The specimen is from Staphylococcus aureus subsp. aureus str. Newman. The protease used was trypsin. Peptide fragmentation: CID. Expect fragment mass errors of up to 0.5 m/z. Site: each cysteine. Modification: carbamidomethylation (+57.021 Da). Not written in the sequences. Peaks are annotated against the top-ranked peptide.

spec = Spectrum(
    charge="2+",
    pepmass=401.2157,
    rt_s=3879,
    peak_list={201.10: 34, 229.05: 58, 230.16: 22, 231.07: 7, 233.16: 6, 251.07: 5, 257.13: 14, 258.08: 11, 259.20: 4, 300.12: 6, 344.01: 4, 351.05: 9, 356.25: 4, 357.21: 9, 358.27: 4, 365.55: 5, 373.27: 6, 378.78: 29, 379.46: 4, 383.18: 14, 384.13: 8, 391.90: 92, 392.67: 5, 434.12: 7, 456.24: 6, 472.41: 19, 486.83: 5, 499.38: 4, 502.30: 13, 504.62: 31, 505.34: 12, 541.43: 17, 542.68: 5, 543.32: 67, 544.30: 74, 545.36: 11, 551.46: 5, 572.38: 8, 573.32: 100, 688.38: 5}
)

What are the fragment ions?
- 373.27: y3+ +FAK(+8)
- 502.30: y4+ +E
- 573.32: y5+ +A
- 229.05: b2+ +DL
- 300.12: b3+ +A
- 356.25: y3-NH3+
- 201.10: a2+
- 391.90: precursor-H2O++

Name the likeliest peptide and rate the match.
DLAEFAK(+8) 95%

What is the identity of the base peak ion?
The peak at m/z 573.32 belongs to y5+, i.e. the last 5 residues (AEFAK), charge 1+.

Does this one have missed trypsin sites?
There are none.

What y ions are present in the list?
y3, y4 and y5.